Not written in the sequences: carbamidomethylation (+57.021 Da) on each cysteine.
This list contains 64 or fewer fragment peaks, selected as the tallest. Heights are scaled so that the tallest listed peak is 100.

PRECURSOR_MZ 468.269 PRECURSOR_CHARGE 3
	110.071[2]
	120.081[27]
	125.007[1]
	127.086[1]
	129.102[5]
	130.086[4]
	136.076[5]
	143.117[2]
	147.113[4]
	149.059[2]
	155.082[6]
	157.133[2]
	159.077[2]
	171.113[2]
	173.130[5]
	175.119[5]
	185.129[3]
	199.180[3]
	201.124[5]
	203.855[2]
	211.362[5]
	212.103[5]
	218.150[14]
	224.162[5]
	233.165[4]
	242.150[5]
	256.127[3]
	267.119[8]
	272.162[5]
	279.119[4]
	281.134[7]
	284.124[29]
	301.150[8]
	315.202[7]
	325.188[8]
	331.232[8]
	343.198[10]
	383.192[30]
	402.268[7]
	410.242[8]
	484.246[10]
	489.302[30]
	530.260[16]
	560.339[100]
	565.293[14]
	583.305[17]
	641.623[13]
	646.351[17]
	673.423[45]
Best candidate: LSPGEVFLASALAK
P(correct): 99%
Mods: none; Chemical formula: C65H107N15O19; Bond coverage: 10 of 13; Protein: Uncharacterized protein (PPAR00522_LOCUS5650, A0A7S0YCV8); Residues: 234-247; Observed mass: 1401.785 Da
Ions assigned:
120.081 → Imm-F
127.086 → PG-CO internal
129.102 → y1-H2O
130.086 → y1-NH3
147.113 → y1
155.082 → PG internal
157.133 → LA-CO internal
159.077 → AS internal
173.130 → a2
185.129 → LA internal
201.124 → b2
218.150 → y2
272.162 → y6-NH3^2+
284.124 → PGE internal
331.232 → y3
343.198 → LASA internal
383.192 → PGEV internal
402.268 → y4
484.246 → b5
489.302 → y5
530.260 → PGEVF internal
560.339 → y6
565.293 → b6-H2O
583.305 → b6
673.423 → y7

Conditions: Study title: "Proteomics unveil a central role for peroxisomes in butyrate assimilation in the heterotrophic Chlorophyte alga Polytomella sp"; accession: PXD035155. The material is from Polytomella sp. SAG 198.80. Sample details: strain: SAG 198.80; material: cells; medium: HBP medium with butyrate (1 gC/L); time: exponential growth phase. Proteins were digested with trypsin. MS/MS acquired on Q Exactive HF.